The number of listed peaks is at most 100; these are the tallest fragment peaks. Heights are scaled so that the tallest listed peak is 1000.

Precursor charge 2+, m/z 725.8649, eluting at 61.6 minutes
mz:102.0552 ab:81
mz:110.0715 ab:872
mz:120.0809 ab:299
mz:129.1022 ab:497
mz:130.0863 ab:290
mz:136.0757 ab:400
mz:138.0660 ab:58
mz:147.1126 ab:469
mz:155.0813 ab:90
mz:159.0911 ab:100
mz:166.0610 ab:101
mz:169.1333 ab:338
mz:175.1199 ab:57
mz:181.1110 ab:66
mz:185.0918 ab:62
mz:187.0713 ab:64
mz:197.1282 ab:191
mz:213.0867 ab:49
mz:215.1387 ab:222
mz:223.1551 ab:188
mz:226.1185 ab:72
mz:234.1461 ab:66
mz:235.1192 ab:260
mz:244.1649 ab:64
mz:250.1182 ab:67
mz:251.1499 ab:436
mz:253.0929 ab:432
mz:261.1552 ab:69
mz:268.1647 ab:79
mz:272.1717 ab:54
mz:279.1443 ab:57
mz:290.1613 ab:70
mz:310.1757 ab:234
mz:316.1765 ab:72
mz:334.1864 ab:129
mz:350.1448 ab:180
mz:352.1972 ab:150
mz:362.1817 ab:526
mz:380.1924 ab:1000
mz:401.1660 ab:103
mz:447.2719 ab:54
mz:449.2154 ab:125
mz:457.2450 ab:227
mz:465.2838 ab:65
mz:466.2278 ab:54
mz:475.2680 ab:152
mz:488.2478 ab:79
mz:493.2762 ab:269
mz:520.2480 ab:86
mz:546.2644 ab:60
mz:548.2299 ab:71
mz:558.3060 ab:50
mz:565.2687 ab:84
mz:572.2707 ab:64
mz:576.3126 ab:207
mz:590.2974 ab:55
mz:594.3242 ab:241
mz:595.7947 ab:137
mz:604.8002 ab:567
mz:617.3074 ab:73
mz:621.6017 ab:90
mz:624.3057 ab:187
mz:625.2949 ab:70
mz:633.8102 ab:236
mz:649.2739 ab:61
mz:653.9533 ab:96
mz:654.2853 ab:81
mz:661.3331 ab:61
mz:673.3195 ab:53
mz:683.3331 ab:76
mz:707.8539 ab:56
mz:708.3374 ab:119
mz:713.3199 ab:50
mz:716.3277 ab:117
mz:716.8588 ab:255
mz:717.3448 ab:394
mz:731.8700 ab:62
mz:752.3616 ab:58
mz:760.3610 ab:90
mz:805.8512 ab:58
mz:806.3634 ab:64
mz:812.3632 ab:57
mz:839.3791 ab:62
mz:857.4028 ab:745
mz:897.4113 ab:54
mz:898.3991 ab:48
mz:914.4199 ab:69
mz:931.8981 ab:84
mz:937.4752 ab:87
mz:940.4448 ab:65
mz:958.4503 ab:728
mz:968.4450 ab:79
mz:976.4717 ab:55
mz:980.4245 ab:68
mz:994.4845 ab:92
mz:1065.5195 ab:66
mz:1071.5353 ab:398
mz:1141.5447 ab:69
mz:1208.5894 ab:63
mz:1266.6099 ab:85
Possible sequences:
- EIHLTPSTDFYK (confidence 0.99)
Chemical formula: C67H99N15O21 | Monoisotopic mass: 1449.7140 Da | Intensity explained: 64% | Cleavages seen: 9 of 11 | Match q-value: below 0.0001 | Taxon: Mus musculus | Observed mass: 1449.715 Da
Fragment assignments: {"380.1924": "b3", "110.0715": "immonium H", "857.4028": "y7", "958.4503": "y8", "604.8002": "y10(2+)", "362.1817": "b3-18", "129.1022": "y1-18", "147.1126": "y1", "251.1499": "IH internal", "136.0757": "immonium Y", "1071.5353": "y9", "717.3448": "prec-17(2+)", "120.0809": "immonium F", "130.0863": "y1-17", "493.2762": "b4", "716.8588": "prec-18(2+)", "594.3242": "b5", "310.1757": "y2", "457.2450": "y3", "215.1387": "a2", "576.3126": "b5-18", "223.1551": "IH-28 internal", "475.2680": "b4-18", "352.1972": "a3", "595.7947": "y10-18(2+)", "401.1660": "PSTD internal", "994.4845": "b9", "102.0552": "a1", "1141.5447": "b10", "465.2838": "a4", "940.4448": "y8-18", "572.2707": "y4", "1208.5894": "y10", "185.0918": "PS internal", "976.4717": "b9-18", "673.3195": "y5"}

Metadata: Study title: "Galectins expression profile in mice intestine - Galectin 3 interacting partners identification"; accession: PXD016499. Organism(s): Mus musculus. Sample conditions: strain: C57BL/6; material: jejunum enterocytes. The peptides result from digestion with trypsin. Fragmentation was carried out by HCD.